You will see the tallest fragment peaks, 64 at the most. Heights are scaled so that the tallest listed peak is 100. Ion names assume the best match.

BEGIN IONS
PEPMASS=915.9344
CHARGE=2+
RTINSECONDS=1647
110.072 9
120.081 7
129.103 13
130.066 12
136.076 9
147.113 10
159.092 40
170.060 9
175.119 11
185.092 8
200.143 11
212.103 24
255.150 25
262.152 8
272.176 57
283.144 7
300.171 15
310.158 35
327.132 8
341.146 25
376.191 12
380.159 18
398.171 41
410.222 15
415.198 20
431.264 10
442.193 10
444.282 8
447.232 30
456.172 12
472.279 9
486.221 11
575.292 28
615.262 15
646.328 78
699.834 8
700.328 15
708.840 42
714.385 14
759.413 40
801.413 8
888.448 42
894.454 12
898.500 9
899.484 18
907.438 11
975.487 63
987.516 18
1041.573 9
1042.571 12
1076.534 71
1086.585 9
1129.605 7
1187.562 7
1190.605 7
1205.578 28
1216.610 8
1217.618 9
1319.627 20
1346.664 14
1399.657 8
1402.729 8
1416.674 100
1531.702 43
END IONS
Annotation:
y1	175.119
y2	262.152
y3	376.191
y4	447.232
y5	575.292
y6	646.328
y7	759.413
y8	888.448
y9	975.487
y10	1076.534
y11	1205.578
y12	1319.627
y13	1416.674
y13++	708.840
y14	1531.702
b2	300.171
b3	415.198
y11-H2O	1187.562
y13-NH3	1399.657
y13-H2O++	699.834
y13-NH3++	700.328
a2	272.176
int(PN)	212.103
int(DPN)	327.132
int(PNE)	341.146
int(PNET)	442.193
int(DPNE)	456.172
immonium W	159.092
ID: WLDPNETSEIAQANSR (0.99)
Monoisotopic mass: 1829.8544 Da
Precursor error: -0.1 ppm
Bond coverage: 14 of 15
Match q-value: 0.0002
Observed mass: 1829.854 Da
Specificity: one end was not made by the enzyme
Stretches of unproven order: W1-L2

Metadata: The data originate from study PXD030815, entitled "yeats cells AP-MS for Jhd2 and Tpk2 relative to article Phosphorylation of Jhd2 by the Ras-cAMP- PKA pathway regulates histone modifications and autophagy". Source species: Saccharomyces cerevisiae. The sample: material: affinity-purified protein complexes from cell lysate; medium: YPD rich medium; time: grown to OD600 1.0; extract: anti-FLAG or IgG bead affinity purification, on-bead trypsin digest. Cleaved with trypsin. The spectra come from Q Exactive HF, and fragmentation was by HCD.